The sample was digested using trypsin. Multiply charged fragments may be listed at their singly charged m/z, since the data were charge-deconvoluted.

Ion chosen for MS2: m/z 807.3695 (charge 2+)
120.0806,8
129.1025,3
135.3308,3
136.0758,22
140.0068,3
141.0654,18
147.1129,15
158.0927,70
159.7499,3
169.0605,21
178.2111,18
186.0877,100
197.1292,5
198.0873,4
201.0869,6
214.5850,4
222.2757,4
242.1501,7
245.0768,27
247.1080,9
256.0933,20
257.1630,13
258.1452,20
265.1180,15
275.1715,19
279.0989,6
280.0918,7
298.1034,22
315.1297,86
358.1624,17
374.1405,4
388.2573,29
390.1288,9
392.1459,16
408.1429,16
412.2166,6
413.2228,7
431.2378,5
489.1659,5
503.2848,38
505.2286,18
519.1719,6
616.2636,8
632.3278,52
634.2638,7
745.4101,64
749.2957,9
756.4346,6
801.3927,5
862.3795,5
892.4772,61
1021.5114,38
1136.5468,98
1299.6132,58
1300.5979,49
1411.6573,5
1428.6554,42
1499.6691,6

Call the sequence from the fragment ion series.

Taking the precursor at m/z 807.3695 with its charge of 2+, we get a neutral mass of 1612.724 Da.

The y-ion series, read from the C-terminus, with a start of 19.018 (water plus a proton):
y1 147.1129: +128.0951 = K
y2 275.1715: +128.0586 = Q
y3 388.2573: +113.0858 = L/I
y4 503.2848: +115.0275 = D
y5 632.3278: +129.0430 = E
y6 745.4101: +113.0823 = L/I
y7 892.4772: +147.0671 = F
y8 1021.5114: +129.0342 = perhaps E
y9 1136.5468: +115.0354 = D
y10 1299.6132: +163.0664 = Y
y11 1428.6554: +129.0422 = E
Going from the last y ion to the whole peptide (MH+): 185.08 = perhaps A + N, or G + Q (order unknown)

b ions: N-terminus first, starting mass one proton (1.007):
b2 186.0877: +185.0804 = perhaps A + N, or G + Q (order unknown)
b3 315.1297: +129.0420 = E

These singly charged ions give only part of the sequence: <gap 185.0804>EYD<gap 129.0342>FLEDLQK. L = Leu or Ile.

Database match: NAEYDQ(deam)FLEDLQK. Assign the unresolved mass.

The gap of 185.0804 is NA, calculated 185.080.
The gap of 129.0342 is Q(deam), calculated 129.043.
Peptide mass: 1612.726 Da (calculated).

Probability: 99%
Ions assigned: 120.0806 immonium F, 129.1025 y_1-H2O, 136.0758 immonium Y, 147.1129 y_1, 158.0927 a_2, 169.0605 b_2-NH3, 186.0877 b_2, 201.0869 internal AE, 242.1501 internal LQ, 245.0768 internal DQ(deam), 257.1630 y_2-H2O, 258.1452 y_2-NH3, 275.1715 y_2, 279.0989 internal YD, 298.1034 b_3-NH3, 315.1297 b_3, 358.1624 internal LED, 388.2573 y_3, 390.1288 internal EYD-H2O, 392.1459 internal DQ(deam)F, 408.1429 internal EYD, 503.2848 y_4, 505.2286 internal DQ(deam)FL, 632.3278 y_5, 745.4101 y_6, 892.4772 y_7, 1021.5114 y_8, 1136.5468 y_9, 1299.6132 y_10, 1428.6554 y_11